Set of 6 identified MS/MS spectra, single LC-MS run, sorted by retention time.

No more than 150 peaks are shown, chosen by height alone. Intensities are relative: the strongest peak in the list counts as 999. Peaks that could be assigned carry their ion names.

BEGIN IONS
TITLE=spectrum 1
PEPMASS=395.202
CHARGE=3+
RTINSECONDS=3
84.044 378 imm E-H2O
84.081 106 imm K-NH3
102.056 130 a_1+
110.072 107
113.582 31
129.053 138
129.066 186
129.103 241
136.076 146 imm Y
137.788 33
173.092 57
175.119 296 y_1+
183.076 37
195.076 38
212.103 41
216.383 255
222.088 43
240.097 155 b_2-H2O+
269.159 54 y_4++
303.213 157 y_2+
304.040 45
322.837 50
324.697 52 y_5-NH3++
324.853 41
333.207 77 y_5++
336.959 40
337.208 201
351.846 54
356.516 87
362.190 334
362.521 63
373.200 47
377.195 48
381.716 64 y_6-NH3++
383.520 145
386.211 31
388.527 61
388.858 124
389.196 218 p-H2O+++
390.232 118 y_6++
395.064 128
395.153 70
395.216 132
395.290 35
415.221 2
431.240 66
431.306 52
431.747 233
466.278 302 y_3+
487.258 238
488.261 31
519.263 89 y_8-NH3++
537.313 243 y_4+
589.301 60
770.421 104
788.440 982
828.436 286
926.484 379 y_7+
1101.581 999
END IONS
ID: EQM[+15.9949]NKAYKR (99%)
Molecular formula: C49H82N16O16S | From protein: Mitochondrial 2-oxoglutarate/malate carrier protein (SLC25A11, Q02978) | Protein positions: 301-309 | Protein's organism: Homo sapiens | Observed mass: 1182.584 Da

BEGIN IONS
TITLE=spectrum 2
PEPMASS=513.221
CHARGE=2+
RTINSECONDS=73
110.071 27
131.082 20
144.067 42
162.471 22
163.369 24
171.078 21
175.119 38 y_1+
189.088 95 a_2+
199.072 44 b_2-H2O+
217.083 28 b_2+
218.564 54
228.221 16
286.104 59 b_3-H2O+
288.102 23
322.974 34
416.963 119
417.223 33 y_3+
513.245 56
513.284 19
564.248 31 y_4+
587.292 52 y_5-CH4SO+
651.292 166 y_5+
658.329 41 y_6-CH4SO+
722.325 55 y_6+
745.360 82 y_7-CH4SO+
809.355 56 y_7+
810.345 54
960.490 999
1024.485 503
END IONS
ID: DTSASM[+15.9949]NQR (99%)
Molecular formula: C37H64N14O18S | Observed mass: 1024.427 Da

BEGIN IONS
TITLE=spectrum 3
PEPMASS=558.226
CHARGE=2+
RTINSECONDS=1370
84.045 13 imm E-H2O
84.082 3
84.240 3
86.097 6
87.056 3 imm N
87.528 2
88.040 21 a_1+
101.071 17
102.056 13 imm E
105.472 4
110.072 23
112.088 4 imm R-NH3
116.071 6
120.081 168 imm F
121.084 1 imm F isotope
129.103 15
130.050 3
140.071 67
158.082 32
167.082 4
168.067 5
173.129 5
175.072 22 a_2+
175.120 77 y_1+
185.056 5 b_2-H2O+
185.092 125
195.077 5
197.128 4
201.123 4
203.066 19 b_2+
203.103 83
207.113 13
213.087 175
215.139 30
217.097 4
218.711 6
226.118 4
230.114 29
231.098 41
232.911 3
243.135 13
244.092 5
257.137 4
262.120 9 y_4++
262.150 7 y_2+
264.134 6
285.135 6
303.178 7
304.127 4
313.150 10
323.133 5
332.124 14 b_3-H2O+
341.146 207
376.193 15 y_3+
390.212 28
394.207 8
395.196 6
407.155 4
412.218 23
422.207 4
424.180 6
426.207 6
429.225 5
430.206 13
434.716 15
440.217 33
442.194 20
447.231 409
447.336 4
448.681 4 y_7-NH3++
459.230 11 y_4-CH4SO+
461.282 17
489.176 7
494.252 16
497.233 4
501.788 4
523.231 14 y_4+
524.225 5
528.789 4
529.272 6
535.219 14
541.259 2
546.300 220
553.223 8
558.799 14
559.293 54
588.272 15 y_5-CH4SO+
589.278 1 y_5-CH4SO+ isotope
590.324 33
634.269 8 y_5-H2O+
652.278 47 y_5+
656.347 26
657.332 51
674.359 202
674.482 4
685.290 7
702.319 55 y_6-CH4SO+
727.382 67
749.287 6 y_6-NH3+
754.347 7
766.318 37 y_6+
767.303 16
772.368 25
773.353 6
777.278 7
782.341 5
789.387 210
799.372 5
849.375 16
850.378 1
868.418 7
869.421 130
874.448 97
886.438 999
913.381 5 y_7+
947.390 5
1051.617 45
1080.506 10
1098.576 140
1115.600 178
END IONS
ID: DSFNEM[+15.9949]NSR (90%)
Molecular formula: C43H66N14O19S | From protein: Armadillo repeat-containing protein 1 (ARMC1, Q9NVT9) | Protein positions: 119-127 | Protein's organism: Homo sapiens | Observed mass: 1114.437 Da
Probable second peptide in the scan: ETPDQVGSQR/2 at m/z 558.77, with b_2+ (231.098) | y_2+ (303.178) | y_3+ (390.212) | y_4+ (447.231) | y_5+ (546.300) | y_6+ (674.359) | y_7+ (789.387) | y_8+ (886.438)

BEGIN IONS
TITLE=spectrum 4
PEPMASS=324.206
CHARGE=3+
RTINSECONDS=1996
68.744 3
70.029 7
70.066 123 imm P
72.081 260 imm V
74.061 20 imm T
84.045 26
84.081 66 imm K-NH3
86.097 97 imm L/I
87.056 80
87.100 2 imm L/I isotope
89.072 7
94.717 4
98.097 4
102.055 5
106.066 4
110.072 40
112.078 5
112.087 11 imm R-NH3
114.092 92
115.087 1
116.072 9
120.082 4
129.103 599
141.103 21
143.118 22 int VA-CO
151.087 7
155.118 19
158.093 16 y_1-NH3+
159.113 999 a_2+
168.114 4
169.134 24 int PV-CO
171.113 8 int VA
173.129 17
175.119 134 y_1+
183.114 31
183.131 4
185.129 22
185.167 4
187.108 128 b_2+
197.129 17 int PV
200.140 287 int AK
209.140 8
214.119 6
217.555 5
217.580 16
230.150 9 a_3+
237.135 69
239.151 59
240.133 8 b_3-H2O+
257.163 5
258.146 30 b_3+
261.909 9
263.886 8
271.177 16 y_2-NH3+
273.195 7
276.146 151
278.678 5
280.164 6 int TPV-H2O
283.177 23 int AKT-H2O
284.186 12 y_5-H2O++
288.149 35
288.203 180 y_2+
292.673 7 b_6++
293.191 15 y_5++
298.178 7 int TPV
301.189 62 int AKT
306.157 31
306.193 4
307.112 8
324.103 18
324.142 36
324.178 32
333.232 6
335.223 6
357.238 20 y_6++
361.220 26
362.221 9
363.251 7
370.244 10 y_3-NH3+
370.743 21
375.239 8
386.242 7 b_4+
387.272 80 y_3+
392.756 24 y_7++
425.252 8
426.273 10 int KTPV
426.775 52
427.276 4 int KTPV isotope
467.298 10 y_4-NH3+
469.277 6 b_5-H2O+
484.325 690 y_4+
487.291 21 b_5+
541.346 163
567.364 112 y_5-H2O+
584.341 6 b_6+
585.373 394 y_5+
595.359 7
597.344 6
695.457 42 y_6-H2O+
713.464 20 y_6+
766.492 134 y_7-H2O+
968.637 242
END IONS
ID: SVAKTPVLR (99%)
Molecular formula: C43H79N13O12 | From protein: RecQ-like DNA helicase BLM (BLM, P54132) | Protein positions: 53-61 | Protein's organism: Homo sapiens | Observed mass: 969.596 Da

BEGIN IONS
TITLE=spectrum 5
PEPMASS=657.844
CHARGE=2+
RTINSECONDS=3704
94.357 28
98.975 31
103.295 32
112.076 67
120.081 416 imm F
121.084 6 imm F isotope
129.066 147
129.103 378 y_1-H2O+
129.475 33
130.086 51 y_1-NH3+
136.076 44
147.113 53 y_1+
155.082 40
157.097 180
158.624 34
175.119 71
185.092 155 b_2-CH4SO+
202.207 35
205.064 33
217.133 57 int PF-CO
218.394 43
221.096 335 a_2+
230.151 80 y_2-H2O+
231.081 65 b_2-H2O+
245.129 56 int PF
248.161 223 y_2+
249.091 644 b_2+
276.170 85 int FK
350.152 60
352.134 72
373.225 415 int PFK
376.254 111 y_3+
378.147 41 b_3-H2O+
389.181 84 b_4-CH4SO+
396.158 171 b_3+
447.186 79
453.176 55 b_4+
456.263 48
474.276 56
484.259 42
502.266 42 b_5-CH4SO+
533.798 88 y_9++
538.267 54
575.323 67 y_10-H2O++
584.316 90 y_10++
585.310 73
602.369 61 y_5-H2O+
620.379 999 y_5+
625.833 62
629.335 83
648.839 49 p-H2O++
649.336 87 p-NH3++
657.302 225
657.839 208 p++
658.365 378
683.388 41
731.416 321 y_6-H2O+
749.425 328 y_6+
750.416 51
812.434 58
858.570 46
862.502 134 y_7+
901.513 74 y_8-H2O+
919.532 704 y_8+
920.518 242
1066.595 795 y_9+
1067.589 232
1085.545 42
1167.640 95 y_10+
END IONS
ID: M[+15.9949]TFGIEPFKTK (99%)
Molecular formula: C61H95N13O17S | From protein: Condensin complex subunit 3 (NCAPG, Q9BPX3) | Protein positions: 650-660 | Protein's organism: Homo sapiens | Observed mass: 1313.673 Da

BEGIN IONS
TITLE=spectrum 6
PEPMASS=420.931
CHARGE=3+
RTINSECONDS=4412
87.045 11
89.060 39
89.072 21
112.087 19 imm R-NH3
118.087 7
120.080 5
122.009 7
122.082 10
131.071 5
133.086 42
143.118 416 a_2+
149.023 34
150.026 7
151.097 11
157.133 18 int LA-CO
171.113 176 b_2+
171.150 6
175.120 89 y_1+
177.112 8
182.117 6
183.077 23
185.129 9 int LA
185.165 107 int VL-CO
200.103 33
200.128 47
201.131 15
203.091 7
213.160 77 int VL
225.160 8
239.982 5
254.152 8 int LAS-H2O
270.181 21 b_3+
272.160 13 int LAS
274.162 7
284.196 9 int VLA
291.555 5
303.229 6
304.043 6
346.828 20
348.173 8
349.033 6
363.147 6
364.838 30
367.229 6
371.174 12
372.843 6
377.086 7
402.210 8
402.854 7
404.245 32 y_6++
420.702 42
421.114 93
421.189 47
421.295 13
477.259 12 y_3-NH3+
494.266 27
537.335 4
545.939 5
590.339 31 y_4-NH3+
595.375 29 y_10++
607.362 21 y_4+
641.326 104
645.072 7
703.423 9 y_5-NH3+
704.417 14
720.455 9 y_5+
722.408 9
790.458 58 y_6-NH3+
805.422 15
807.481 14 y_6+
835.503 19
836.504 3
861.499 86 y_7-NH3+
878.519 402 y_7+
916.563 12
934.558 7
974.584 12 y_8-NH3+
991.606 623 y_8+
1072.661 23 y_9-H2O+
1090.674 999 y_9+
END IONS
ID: AVVLASLIYRR (99%)
Molecular formula: C58H101N17O14 | From protein: Melanocyte protein PMEL (PMEL, P40967) | Protein positions: 608-618 | Protein's organism: Homo sapiens | Observed mass: 1259.771 Da

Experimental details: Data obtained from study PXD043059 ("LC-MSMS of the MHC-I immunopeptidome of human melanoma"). Material from Homo sapiens was analysed. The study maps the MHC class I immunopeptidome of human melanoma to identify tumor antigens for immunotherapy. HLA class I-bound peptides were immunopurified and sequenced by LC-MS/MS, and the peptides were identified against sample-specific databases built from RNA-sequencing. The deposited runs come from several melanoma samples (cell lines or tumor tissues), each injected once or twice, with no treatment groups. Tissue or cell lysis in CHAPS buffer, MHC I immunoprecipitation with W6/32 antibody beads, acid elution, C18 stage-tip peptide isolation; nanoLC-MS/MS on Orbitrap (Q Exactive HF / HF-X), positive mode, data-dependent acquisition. The sample: extract: MHC class I immunoprecipitated peptides. Digestion enzyme: none used.